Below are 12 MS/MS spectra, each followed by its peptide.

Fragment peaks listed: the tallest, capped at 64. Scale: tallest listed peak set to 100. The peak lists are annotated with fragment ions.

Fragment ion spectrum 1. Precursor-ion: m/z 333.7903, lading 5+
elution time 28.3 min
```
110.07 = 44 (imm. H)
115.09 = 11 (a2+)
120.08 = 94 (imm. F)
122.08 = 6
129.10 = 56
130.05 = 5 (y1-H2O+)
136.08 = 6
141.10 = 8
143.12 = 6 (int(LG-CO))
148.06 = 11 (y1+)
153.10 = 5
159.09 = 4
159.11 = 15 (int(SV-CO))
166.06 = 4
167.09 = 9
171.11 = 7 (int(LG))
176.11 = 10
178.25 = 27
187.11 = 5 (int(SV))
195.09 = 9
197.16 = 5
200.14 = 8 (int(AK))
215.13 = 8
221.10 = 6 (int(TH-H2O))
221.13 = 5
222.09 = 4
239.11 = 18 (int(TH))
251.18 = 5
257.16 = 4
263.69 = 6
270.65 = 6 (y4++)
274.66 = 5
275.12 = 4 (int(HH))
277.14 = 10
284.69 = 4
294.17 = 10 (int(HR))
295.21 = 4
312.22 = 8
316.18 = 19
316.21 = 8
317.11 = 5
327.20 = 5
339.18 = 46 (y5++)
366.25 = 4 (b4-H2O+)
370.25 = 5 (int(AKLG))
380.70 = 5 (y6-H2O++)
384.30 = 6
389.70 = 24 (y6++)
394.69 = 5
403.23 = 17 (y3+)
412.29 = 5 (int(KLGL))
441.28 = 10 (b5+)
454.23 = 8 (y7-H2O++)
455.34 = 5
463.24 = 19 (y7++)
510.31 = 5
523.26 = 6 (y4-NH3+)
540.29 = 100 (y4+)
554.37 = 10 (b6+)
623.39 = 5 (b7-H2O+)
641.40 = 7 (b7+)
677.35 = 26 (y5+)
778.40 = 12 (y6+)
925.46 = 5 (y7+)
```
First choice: AAKLGLSVFTHHRVE
How sure: near certain, 99%

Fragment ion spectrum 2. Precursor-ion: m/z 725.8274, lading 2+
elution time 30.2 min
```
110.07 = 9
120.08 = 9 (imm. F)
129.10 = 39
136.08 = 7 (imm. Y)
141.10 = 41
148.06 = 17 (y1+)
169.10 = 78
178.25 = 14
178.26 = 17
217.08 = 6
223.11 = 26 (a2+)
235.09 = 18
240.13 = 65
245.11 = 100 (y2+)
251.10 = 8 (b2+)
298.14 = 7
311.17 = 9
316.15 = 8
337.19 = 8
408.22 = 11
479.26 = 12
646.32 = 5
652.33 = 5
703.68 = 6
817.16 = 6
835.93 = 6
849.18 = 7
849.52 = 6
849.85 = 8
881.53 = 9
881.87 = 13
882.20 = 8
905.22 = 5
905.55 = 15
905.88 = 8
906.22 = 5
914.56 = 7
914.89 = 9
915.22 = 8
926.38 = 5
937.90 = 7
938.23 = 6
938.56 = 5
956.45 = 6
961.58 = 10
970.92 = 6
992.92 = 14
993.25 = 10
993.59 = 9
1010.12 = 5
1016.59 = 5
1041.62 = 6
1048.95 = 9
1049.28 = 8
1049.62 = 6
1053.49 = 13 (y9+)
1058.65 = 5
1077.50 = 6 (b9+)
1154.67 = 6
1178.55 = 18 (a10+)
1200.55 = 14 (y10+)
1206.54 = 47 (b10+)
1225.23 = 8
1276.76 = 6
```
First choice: SYFTTRTYGEPE
How sure: very likely, 90%

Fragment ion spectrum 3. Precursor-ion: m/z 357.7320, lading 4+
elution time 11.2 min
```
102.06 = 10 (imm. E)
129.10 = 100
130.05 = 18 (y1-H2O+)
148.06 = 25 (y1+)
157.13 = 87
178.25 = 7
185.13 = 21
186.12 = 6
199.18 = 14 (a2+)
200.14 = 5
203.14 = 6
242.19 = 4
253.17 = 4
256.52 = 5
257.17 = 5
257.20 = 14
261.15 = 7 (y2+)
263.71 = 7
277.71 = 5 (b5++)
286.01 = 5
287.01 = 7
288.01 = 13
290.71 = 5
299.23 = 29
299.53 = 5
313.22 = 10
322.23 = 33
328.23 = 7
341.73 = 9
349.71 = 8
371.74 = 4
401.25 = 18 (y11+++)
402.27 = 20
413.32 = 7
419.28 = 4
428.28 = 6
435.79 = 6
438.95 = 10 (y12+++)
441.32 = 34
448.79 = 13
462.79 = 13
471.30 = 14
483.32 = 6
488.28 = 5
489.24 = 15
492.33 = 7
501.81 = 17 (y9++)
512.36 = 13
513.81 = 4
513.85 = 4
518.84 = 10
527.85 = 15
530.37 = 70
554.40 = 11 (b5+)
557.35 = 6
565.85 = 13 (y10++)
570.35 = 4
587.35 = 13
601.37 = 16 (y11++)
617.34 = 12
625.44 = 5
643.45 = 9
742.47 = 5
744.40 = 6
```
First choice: LLAKKRGSKGKLE
How sure: near certain, 99%

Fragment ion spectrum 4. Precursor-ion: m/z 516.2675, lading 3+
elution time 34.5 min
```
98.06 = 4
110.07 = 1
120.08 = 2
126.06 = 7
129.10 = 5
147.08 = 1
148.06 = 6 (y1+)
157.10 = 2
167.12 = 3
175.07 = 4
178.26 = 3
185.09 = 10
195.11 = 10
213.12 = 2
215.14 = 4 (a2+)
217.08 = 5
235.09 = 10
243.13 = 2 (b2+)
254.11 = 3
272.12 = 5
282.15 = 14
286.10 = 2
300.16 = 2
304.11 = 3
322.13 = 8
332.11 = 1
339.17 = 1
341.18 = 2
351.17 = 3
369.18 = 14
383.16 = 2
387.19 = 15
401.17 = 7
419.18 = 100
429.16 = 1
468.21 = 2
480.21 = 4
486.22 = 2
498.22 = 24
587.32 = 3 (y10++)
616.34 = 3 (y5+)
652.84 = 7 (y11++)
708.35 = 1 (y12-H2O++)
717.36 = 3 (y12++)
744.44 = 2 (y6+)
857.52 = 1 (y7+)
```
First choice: LEMNSDLKAQLRE
How sure: very likely, 90%

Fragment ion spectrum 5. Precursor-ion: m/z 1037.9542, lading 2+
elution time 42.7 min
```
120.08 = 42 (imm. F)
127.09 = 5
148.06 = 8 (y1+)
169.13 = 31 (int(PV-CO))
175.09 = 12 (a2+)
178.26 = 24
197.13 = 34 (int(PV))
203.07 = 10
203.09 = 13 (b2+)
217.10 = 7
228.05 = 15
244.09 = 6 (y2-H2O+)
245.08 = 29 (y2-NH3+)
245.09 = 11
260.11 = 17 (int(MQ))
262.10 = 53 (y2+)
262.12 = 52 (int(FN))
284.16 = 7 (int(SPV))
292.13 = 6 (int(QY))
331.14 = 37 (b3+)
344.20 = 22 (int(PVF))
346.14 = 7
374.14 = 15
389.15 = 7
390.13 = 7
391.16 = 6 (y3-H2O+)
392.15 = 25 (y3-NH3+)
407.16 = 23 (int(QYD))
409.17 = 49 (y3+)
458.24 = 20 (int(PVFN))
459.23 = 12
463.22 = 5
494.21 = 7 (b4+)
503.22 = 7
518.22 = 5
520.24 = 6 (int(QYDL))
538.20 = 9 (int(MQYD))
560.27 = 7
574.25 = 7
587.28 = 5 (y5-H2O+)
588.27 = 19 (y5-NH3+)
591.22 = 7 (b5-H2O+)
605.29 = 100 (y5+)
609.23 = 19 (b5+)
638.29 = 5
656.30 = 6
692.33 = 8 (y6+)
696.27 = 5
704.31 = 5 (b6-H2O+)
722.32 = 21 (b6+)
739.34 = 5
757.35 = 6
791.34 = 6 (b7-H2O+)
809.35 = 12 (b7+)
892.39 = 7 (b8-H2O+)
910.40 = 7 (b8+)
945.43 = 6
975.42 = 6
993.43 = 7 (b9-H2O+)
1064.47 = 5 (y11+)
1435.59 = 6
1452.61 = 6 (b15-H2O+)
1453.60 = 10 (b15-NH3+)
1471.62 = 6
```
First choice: AMQYDLSTTGGNSGSPVFNE
How sure: near certain, 99%

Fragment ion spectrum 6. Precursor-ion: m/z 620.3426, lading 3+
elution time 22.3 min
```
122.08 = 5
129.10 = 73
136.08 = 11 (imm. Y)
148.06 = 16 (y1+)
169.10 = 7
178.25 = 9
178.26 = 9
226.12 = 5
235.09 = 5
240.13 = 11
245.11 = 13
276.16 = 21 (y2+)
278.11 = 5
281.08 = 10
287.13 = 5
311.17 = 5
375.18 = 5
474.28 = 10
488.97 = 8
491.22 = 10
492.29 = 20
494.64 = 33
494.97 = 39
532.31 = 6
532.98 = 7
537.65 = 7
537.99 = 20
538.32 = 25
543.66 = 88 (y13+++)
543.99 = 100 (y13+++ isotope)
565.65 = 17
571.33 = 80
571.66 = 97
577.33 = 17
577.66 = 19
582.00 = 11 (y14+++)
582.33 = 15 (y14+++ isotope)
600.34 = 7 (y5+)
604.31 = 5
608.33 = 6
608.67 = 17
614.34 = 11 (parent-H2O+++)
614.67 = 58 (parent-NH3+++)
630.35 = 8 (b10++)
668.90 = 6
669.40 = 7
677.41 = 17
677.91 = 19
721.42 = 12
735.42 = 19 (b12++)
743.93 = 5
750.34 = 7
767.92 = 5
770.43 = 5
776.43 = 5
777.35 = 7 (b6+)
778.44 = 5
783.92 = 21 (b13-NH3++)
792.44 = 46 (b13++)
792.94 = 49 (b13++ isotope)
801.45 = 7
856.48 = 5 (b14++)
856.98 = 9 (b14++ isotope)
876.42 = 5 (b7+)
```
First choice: DDVRQYVVRKPLNKE
How sure: very likely, 90%

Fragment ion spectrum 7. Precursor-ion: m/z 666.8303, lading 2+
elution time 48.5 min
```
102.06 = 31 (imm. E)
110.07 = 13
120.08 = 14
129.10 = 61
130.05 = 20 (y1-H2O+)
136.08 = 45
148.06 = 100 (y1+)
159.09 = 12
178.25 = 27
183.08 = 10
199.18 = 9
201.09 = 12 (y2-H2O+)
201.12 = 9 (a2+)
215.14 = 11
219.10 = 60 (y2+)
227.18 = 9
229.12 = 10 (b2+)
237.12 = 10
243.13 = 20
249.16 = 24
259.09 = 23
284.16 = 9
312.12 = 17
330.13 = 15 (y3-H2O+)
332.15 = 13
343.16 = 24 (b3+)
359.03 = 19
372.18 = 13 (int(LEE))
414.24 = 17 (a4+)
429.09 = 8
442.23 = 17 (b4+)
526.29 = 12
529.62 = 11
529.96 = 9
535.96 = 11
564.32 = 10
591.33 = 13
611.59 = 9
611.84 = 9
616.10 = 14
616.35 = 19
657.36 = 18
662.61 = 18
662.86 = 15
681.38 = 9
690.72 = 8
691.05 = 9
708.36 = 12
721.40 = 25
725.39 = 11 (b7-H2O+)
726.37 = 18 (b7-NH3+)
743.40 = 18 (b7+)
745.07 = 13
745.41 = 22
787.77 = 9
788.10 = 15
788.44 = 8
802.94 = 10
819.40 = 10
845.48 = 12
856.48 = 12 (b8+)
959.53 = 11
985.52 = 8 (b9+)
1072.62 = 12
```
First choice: LDNVSTLLEEAE
How sure: near certain, 99%

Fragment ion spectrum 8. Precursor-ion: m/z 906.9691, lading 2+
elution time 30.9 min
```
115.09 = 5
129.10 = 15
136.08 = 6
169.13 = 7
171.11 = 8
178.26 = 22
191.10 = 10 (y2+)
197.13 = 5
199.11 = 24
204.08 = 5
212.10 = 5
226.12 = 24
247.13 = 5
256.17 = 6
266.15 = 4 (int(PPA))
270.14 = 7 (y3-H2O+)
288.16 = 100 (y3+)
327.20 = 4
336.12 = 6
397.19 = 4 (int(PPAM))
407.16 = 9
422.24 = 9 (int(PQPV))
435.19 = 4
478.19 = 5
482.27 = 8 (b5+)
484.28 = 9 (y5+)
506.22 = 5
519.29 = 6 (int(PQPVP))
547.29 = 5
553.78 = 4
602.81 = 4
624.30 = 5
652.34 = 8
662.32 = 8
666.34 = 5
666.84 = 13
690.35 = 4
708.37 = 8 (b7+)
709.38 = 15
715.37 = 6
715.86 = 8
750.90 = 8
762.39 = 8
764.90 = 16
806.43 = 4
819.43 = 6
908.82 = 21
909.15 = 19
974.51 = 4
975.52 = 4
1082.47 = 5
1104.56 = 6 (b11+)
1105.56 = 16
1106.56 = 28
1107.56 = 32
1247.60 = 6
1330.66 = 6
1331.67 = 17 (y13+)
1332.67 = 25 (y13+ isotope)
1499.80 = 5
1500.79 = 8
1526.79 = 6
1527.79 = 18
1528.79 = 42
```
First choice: (pyro)-QKGGKPEPPAMPQPVPTA
How sure: very likely, 90%

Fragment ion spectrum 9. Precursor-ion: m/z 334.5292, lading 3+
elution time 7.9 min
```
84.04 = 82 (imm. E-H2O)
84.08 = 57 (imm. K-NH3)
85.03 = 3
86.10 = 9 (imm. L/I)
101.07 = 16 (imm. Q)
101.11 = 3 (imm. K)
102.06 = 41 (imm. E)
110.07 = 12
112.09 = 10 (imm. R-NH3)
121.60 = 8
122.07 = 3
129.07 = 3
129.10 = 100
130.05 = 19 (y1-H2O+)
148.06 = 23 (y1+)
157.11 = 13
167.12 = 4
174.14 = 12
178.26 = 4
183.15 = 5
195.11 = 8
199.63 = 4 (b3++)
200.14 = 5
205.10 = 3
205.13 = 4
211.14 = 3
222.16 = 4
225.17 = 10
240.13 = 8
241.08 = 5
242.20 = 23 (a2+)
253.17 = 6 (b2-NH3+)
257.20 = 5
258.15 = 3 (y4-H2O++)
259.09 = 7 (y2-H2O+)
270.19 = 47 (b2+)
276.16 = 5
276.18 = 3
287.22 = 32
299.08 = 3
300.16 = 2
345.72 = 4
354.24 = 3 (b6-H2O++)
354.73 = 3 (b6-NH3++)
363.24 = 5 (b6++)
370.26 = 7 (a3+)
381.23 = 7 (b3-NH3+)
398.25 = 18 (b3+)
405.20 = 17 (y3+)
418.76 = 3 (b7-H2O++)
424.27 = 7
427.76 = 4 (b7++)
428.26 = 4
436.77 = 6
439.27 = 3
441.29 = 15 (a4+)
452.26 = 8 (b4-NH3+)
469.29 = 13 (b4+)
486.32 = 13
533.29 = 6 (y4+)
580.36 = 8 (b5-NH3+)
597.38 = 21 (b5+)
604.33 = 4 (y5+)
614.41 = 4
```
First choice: RLQAKKEE
How sure: near certain, 99%

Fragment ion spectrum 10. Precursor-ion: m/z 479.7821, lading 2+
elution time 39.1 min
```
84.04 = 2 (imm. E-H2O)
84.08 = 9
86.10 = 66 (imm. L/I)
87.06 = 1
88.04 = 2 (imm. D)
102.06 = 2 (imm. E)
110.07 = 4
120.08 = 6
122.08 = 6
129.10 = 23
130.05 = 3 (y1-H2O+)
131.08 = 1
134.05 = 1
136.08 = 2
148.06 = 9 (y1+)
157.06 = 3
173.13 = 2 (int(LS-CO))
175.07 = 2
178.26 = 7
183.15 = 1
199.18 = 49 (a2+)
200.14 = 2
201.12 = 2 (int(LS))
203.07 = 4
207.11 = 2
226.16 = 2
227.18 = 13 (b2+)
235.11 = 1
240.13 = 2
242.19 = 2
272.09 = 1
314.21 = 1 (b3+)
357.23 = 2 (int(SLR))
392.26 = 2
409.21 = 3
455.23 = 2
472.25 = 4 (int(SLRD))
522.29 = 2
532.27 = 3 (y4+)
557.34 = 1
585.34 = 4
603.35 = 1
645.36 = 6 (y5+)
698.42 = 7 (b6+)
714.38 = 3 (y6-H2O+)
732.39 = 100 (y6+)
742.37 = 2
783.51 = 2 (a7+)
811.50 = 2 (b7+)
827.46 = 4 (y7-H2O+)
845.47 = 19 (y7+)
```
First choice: LLSLRDIE
How sure: near certain, 99%

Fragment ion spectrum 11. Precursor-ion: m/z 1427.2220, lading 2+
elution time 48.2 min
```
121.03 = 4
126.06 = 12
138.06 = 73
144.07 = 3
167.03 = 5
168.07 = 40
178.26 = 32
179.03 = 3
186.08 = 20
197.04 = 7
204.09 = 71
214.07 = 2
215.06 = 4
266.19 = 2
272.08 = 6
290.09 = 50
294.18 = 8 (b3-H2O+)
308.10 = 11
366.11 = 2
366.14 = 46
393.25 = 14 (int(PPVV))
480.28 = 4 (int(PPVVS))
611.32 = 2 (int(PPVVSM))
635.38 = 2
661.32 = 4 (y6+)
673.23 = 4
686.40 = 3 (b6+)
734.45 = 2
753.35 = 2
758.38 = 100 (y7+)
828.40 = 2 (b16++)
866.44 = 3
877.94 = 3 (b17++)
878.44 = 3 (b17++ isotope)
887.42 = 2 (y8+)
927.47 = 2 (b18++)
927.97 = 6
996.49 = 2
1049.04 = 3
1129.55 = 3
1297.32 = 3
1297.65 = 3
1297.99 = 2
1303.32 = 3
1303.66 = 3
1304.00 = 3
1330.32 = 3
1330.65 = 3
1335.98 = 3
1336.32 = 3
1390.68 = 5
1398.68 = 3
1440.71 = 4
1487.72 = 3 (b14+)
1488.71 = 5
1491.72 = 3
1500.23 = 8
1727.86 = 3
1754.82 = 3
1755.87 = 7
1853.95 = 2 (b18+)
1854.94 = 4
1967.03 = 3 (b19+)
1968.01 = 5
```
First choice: LPTRAFGPSETNESPAVVLEPPVVSME
How sure: very likely, 90%

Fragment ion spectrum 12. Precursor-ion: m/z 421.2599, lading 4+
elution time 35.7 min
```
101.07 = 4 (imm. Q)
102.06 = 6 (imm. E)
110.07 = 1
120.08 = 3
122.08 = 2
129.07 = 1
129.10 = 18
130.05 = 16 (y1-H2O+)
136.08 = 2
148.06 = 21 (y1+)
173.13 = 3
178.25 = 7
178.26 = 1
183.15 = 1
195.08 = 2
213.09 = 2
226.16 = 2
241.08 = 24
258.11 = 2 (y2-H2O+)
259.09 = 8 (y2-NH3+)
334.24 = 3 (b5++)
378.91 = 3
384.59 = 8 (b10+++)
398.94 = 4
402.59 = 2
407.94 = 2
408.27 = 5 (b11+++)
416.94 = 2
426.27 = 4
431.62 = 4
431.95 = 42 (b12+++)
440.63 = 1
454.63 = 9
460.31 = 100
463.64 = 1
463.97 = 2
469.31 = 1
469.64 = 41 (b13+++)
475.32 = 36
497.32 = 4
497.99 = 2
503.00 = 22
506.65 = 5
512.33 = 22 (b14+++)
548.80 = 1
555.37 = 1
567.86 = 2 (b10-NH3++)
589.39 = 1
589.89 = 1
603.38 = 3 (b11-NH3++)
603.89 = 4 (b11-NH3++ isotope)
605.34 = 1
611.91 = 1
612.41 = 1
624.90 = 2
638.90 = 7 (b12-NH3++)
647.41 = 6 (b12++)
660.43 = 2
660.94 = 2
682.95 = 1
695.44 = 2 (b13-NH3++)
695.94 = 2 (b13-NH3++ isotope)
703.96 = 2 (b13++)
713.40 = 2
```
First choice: RLKIRGSLARAALQE
How sure: very likely, 90%

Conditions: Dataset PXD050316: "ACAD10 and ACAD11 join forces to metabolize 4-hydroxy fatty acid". Organism: Homo sapiens. HA/SBP-tagged ACAD10 affinity-purified from HepG2 lysate with anti-HA or streptavidin beads; S-Trap digestion with trypsin/LysC; nano-LC reversed-phase C18 gradient; Orbitrap Fusion Lumos DDA with HCD, Orbitrap MS1/MS2; Proteome Discoverer Sequest search. Experimental condition: material: cell lysate affinity pull-down; extract: anti-HA pull-down. MS2 spectra: HCD, acquired on Orbitrap Fusion Lumos.